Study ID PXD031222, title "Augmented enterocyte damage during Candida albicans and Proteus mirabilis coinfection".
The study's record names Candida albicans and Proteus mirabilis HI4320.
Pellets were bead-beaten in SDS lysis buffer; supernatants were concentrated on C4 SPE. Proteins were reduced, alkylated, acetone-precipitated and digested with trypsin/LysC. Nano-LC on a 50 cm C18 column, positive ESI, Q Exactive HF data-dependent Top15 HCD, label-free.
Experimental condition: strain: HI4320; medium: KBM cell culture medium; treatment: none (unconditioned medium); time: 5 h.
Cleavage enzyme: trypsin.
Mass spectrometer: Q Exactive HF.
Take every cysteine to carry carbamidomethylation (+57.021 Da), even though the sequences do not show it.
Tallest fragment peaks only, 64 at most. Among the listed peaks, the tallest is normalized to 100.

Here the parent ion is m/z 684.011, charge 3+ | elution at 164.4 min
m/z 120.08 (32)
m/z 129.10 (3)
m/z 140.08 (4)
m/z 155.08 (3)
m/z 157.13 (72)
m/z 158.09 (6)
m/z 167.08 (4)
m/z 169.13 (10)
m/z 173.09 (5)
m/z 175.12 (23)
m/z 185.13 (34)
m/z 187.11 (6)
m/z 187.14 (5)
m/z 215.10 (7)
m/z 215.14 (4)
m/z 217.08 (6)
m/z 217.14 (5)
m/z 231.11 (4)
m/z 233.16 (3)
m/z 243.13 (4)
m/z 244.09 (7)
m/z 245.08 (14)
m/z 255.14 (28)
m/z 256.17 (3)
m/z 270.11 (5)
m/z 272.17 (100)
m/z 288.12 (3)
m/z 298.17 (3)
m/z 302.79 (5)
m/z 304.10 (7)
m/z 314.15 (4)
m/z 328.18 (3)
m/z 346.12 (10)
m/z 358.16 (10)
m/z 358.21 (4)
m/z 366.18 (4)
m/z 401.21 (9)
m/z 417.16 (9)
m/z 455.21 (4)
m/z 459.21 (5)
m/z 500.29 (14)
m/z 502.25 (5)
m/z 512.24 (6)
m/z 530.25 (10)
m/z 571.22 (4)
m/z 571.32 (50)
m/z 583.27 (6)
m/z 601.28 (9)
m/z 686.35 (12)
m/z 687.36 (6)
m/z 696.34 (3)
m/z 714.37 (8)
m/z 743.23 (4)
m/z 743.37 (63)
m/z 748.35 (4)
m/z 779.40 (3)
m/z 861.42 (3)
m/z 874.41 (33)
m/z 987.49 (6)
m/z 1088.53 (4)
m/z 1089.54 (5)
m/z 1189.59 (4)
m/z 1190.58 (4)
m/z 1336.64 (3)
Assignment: AIATDELFTTLMGDAVEPR
ID confidence: secure, 99%
Other candidates: n/a
Modifications: none
Cleavages seen: 15 of 18
Source protein: DNA gyrase subunit B (gyrB, B4F0U8)
Organism: Proteus mirabilis
Residues whose order the peaks leave open: A1-I2, T4-E6
Peak identities:
m/z 120.08 (32) = imm. F
m/z 129.10 (3) = unknown
m/z 140.08 (4) = unknown
m/z 155.08 (3) = internal AT-18
m/z 157.13 (72) = a2
m/z 158.09 (6) = y1-17
m/z 167.08 (4) = unknown
m/z 169.13 (10) = unknown
m/z 173.09 (5) = internal AT
m/z 175.12 (23) = y1
m/z 185.13 (34) = b2
m/z 187.11 (6) = unknown
m/z 187.14 (5) = internal TL-28
m/z 215.10 (7) = unknown
m/z 215.14 (4) = internal TL
m/z 217.08 (6) = internal TD
m/z 217.14 (5) = unknown
m/z 231.11 (4) = unknown
m/z 233.16 (3) = unknown
m/z 243.13 (4) = internal EL
m/z 244.09 (7) = internal GDA
m/z 245.08 (14) = internal DE
m/z 255.14 (28) = y2-17
m/z 256.17 (3) = b3
m/z 270.11 (5) = internal ATD-18
m/z 272.17 (100) = y2
m/z 288.12 (3) = internal ATD
m/z 298.17 (3) = unknown
m/z 302.79 (5) = unknown
m/z 304.10 (7) = internal MGD
m/z 314.15 (4) = unknown
m/z 328.18 (3) = unknown
m/z 346.12 (10) = internal TDE
m/z 358.16 (10) = internal DEL
m/z 358.21 (4) = unknown
m/z 366.18 (4) = unknown
m/z 401.21 (9) = y3
m/z 417.16 (9) = internal ATDE
m/z 455.21 (4) = unknown
m/z 459.21 (5) = internal TDEL
m/z 500.29 (14) = y4
m/z 502.25 (5) = unknown
m/z 512.24 (6) = unknown
m/z 530.25 (10) = unknown
m/z 571.22 (4) = unknown
m/z 571.32 (50) = y5
m/z 583.27 (6) = b6-18
m/z 601.28 (9) = b6
m/z 686.35 (12) = y6
m/z 687.36 (6) = unknown
m/z 696.34 (3) = unknown
m/z 714.37 (8) = b7
m/z 743.23 (4) = unknown
m/z 743.37 (63) = y7
m/z 748.35 (4) = unknown
m/z 779.40 (3) = unknown
m/z 861.42 (3) = b8
m/z 874.41 (33) = y8
m/z 987.49 (6) = y9
m/z 1088.53 (4) = y10
m/z 1089.54 (5) = y10 13C
m/z 1189.59 (4) = y11
m/z 1190.58 (4) = y11 13C
m/z 1336.64 (3) = y12